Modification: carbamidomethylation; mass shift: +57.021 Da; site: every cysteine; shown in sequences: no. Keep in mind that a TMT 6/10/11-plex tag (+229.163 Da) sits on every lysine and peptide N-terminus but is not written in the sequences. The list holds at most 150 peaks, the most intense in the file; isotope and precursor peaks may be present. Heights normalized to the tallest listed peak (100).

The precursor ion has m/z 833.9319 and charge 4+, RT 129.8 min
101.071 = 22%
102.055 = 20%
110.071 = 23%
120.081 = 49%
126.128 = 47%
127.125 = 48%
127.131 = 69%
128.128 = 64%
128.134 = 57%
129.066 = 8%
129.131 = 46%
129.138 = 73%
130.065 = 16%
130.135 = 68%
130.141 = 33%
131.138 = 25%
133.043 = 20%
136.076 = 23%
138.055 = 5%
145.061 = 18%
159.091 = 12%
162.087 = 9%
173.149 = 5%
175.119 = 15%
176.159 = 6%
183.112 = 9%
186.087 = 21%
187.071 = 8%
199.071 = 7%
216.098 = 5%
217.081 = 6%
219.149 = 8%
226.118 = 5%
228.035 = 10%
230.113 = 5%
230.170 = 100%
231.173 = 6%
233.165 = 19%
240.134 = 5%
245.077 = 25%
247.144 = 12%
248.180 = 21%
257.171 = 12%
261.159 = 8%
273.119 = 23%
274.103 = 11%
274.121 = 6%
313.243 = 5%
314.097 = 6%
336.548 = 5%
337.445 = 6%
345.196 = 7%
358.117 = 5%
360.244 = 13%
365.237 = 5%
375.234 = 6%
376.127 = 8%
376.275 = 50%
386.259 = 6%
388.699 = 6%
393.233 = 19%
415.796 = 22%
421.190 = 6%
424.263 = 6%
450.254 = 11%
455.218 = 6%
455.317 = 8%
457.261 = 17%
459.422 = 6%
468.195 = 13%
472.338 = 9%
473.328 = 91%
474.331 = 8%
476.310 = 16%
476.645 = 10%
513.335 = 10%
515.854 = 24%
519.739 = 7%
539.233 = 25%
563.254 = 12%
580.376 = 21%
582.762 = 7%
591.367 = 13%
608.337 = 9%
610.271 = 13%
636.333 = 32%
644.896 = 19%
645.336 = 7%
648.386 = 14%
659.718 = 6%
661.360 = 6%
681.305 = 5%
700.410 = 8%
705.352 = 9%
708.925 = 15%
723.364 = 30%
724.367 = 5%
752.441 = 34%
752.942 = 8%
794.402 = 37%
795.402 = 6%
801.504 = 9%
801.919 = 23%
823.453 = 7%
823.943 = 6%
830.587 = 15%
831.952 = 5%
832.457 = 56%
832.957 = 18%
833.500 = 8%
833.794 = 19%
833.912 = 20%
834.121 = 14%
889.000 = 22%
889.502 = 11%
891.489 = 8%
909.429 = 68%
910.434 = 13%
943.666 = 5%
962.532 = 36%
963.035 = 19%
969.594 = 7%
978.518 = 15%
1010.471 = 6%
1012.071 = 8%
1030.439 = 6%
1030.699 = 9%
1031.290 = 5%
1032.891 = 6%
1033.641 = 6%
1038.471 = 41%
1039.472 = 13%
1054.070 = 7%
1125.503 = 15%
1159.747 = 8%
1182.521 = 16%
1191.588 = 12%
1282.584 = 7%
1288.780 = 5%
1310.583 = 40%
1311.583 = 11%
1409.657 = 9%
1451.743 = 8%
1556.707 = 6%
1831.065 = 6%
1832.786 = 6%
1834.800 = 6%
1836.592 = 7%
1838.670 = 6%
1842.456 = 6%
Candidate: YGWSADESGQVFICSQEESIKPK [firm, 99%]
Formula: C140[13C]12H233N32[15N]3O46S
Calculated mass: 3331.7003 Da
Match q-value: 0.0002
Protein match: Eukaryotic translation initiation factor 3 subunit K (Eif3k, Q9DBZ5)
Species: Mus musculus
Observed mass: 3331.698 Da
Peak annotations: 101.071 (Imm-Q) | 102.055 (Imm-E) | 120.081 (Imm-F) | 126.128 (reporter ion) | 127.125 (reporter ion) | 127.131 (reporter ion) | 128.128 (reporter ion) | 128.134 (reporter ion) | 129.131 (reporter ion) | 129.138 (reporter ion) | 130.135 (reporter ion) | 130.141 (reporter ion) | 131.138 (reporter ion) | 133.043 (Imm-C(cam)) | 136.076 (Imm-Y) | 145.061 (internal SG) | 159.091 (Imm-W) | 186.087 (internal GQ) | 187.071 (internal AD) | 199.071 (internal ES-H2O) | 216.098 (internal SQ) | 217.081 (internal ES) | 219.149 (internal VF-CO) | 230.170 (whole tag) | 231.173 (whole tag isotope) | 233.165 (internal FI-CO) | 245.077 (internal DE) | 247.144 (internal VF) | 261.159 (internal FI) | 273.119 (internal SGQ) | 274.103 (internal SAD) | 274.121 (internal WS) | 358.117 (internal CSQ-H2O) | 365.237 (a1) | 376.127 (internal CSQ) | 376.275 (y1) | 393.233 (b1) | 415.796 (y3++) | 421.190 (internal FIC) | 450.254 (b2) | 455.317 (y2-H2O) | 472.338 (y4++) | 473.328 (y2) | 474.331 (y2 isotope) | 515.854 (y5++) | 580.376 (y6++) | 608.337 (a3) | 636.333 (b3) | 644.896 (y7++) | 700.410 (y8-NH3++) | 705.352 (b4-H2O) | 708.925 (y8++) | 723.364 (b4) | 724.367 (b4 isotope) | 752.441 (y9++) | 752.942 (y9++ isotope) | 794.402 (b5) | 795.402 (b5 isotope) | 823.453 (y10-H2O++) | 823.943 (y10-NH3++) | 830.587 (y3) | 889.000 (y11++) | 889.502 (y11++ isotope) | 909.429 (b6) | 910.434 (b6 isotope) | 943.666 (y4) | 962.532 (y12++) | 963.035 (y12++ isotope) | 1010.471 (a7) | 1012.071 (y13++) | 1030.699 (y5) | 1038.471 (b7) | 1039.472 (b7 isotope) | 1125.503 (b8) | 1159.747 (y6) | 1182.521 (b9) | 1282.584 (a10) | 1288.780 (y7) | 1310.583 (b10) | 1311.583 (b10 isotope) | 1409.657 (b11) | 1556.707 (b12)

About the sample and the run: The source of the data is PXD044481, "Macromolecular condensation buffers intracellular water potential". Sample species: Mus musculus. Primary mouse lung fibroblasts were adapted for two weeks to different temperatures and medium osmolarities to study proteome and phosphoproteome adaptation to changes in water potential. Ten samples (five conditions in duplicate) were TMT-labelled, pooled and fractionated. Experimental condition: material: primary lung fibroblasts; tmt channels: control, hypoosmotic, hyperosmotic, low temperature, high temperature (duplicates) mixed in one run. Enzyme: trypsin. The instrument was Q Exactive, and the fragmentation method was HCD.